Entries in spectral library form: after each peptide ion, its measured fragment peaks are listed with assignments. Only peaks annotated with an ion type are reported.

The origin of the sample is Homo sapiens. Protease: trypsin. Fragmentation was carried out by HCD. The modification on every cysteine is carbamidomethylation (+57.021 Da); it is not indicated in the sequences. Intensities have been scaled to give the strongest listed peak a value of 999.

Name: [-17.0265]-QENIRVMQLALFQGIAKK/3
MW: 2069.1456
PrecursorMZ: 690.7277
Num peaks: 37
120.082 228 immonium F
129.103 204 y1-H2O
147.114 100 y1
200.141 120 int AK
275.210 109 y2
276.137 86 int FQ
346.248 176 y3
355.127 98 b3
362.196 98 b6++
396.246 141 y7++
427.716 97 b7++
440.217 123 a4
452.788 131 y8++
468.211 100 b4
488.306 82 y9++
491.747 281 b8++
515.281 170 int RVMQ
516.354 354 y5
548.287 253 b9++
583.806 117 b10++
624.316 205 b5
627.389 190 y6-NH3
644.414 273 y6
723.385 336 b6
791.484 825 y7
801.987 68 y14++
806.424 73 b14++
854.425 457 b7
904.570 601 y8
975.607 410 y9
982.486 999 b8
1067.575 88 a9
1088.690 126 y10
1095.576 383 b9
1138.615 72 a10
1166.609 567 b10
1279.696 224 b11
Probability: 0.99

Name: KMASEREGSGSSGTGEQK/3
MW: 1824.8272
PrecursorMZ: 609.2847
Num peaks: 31
101.071 45 immonium Q
101.108 41 a1
129.102 999 y1-H2O
130.087 100 y1-NH3
147.113 112 y1
187.071 35 int EG
243.117 49 b2-NH3
257.161 121 y2-H2O
258.145 168 y2-NH3
260.143 49 b2
275.171 115 y2
461.236 37 y4
603.279 60 precursor-H2O+++
603.609 326 precursor-NH3+++
619.308 36 y6
703.301 35 b15-NH3++
704.821 39 y14++
706.335 49 y7
711.819 40 b15++
712.320 40 b15++ isotope
748.335 140 y15++
748.836 141 y15++ isotope
767.830 63 b16-NH3++
774.848 63 y16-H2O++
775.349 85 y16-H2O++ isotope
776.341 134 b16++
783.854 726 y16++
831.852 42 b17-NH3++
840.368 92 b17++
840.868 133 y17-NH3++
849.374 755 y17++
Probability: 0.99